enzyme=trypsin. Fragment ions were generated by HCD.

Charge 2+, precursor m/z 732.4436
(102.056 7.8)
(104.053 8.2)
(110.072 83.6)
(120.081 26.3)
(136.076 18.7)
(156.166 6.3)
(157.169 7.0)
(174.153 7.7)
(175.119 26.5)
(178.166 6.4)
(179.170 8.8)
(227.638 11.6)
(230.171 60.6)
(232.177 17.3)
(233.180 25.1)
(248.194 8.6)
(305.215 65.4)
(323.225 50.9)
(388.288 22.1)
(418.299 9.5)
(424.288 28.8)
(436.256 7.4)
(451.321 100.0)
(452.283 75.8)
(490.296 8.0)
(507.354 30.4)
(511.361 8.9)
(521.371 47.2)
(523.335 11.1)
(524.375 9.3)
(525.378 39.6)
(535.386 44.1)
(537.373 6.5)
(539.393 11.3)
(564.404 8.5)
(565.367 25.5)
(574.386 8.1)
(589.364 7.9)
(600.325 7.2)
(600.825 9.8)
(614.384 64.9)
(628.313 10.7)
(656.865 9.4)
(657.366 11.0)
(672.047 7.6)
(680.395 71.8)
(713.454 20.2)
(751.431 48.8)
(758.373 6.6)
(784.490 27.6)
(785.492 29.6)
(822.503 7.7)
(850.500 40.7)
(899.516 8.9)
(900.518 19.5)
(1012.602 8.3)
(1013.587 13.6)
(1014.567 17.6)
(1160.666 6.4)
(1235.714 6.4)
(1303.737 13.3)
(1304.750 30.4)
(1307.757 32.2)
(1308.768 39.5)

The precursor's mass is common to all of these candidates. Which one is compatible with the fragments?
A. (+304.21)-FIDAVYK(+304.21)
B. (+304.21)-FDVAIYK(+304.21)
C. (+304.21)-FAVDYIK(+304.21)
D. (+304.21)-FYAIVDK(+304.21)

A.

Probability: 0.99
Ions assigned:
451.321	y1 +K(+304.21)
614.384	y2 +Y
713.454	y3 +V
784.490	y4 +A
899.516	y5 +D
1012.602	y6 +I
452.283	b1 +(+304.21)-F
565.367	b2 +I
680.395	b3 +D
751.431	b4 +A
850.500	b5 +V
424.288	a1
537.373	a2
822.503	a5
120.081	imm F
136.076	imm Y
305.215	tag ion